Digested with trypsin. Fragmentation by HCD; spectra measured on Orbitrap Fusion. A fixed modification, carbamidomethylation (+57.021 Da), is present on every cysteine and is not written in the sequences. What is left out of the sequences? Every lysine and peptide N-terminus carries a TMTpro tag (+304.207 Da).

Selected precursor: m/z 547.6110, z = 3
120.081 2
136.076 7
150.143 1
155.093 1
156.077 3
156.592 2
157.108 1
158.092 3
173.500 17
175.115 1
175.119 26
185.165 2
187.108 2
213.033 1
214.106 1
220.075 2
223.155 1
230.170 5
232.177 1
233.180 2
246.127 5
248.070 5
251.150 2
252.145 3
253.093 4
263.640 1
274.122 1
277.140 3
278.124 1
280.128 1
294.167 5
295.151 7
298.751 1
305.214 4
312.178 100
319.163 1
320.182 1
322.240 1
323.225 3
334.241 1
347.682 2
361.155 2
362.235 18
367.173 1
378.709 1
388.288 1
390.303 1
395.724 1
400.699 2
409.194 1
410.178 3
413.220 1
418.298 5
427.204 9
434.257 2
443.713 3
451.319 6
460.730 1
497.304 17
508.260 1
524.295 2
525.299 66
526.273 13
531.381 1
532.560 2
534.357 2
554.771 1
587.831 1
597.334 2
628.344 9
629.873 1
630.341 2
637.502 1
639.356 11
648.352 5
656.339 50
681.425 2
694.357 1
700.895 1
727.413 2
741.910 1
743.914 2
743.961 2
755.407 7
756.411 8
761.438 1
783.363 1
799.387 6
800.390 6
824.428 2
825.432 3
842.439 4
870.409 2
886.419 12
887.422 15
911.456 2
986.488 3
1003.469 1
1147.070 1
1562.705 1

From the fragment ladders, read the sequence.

Taking the precursor at m/z 547.6110 with its charge of 3+, we get a neutral mass of 1639.811 Da.

y ladder (C-terminus first), start = water + proton (19.018):
y1 175.119: +156.101 = R
y2 312.178: +137.059 = H
y3 427.204: +115.026 = D
y4 526.273: +99.069 = V
y5 639.356: +113.083 = L/I
y6 799.387: +160.031 = C(+57.02)
y7 886.419: +87.032 = S
From: last y ion; to: whole peptide (MH+); difference: 754.40 = unidentified residues

The b series goes from the N-terminus, and its starting value is a proton (1.007):
b1 362.235: +361.228 = G with the terminal +304.21
b2 525.299: +163.064 = Y
b3 656.339: +131.040 = M
b4 755.407: +99.068 = V
b5 842.439: +87.032 = S

The assignment is GYMVSCLVDHR, and calculation gives its mass as 1639.814 Da. The masses do not tell L from I, so that choice is not read from the ladders.

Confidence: high, 99%
Labelled peaks: 136.076 is imm. Y, 156.592 is y2^2+, 157.108 is y1-H2O, 158.092 is y1-NH3, 175.119 is y1, 187.108 is VS internal, 214.106 is y3^2+, 220.075 is SC-CO internal, 246.127 is CL-CO internal, 248.070 is SC internal, 253.093 is DH internal, 263.640 is y4^2+, 274.122 is CL internal, 294.167 is y2-H2O, 295.151 is y2-NH3, 305.214 is intact tag, 312.178 is y2, 320.182 is y5^2+, 334.241 is a1, 361.155 is SCL internal, 362.235 is b1, 409.194 is y3-H2O, 410.178 is y3-NH3, 427.204 is y3, 443.713 is y7^2+, 497.304 is a2, 508.260 is y4-H2O, 525.299 is b2, 526.273 is y4, 628.344 is a3, 639.356 is y5, 656.339 is b3, 727.413 is a4, 755.407 is b4, 799.387 is y6, 800.390 is y6 M+1, 824.428 is b5-H2O, 842.439 is b5, 886.419 is y7